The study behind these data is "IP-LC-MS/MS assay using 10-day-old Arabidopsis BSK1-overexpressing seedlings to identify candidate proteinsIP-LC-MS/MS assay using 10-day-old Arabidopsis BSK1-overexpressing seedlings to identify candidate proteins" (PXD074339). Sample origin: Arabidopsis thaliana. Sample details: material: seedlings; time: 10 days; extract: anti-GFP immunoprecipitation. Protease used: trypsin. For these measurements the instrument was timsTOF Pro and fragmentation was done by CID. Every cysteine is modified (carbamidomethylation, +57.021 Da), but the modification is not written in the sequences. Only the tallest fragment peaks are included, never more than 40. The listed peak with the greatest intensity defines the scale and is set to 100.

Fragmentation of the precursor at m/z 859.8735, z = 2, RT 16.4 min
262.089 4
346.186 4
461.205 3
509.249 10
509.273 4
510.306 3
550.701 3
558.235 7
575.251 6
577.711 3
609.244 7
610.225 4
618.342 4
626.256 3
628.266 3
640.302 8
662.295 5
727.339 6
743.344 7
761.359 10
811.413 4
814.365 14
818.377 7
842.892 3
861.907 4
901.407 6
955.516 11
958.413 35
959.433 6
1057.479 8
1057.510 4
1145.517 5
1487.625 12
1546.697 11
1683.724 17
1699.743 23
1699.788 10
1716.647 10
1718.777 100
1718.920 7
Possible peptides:
* ATSSNNSVGSSSMYGGGR | 0.99
PTMs: none; Calculated monoisotopic mass: 1717.7326 Da; Backbone bonds with an ion: 12 of 17; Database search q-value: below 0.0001; Observed mass: 1717.732 Da; Order taken from the database: A1-T2, S3-N5, G17-R18
Annotation:
262.089 4 ?
346.186 4 y4
461.205 3 b5
509.249 10 y5
509.273 4 ?
510.306 3 ?
550.701 3 ?
558.235 7 ?
575.251 6 b6
577.711 3 ?
609.244 7 ?
610.225 4 ?
618.342 4 ?
626.256 3 ?
628.266 3 ?
640.302 8 y6
662.295 5 b7
727.339 6 y7
743.344 7 b8-H2O
761.359 10 b8
811.413 4 ?
814.365 14 y8
818.377 7 b9
842.892 3 ?
861.907 4 ?
901.407 6 y9
955.516 11 ?
958.413 35 y10
959.433 6 ?
1057.479 8 y11
1057.510 4 ?
1145.517 5 ?
1487.625 12 b16
1546.697 11 y16
1683.724 17 ?
1699.743 23 ?
1699.788 10 ?
1716.647 10 ?
1718.777 100 ?
1718.920 7 ?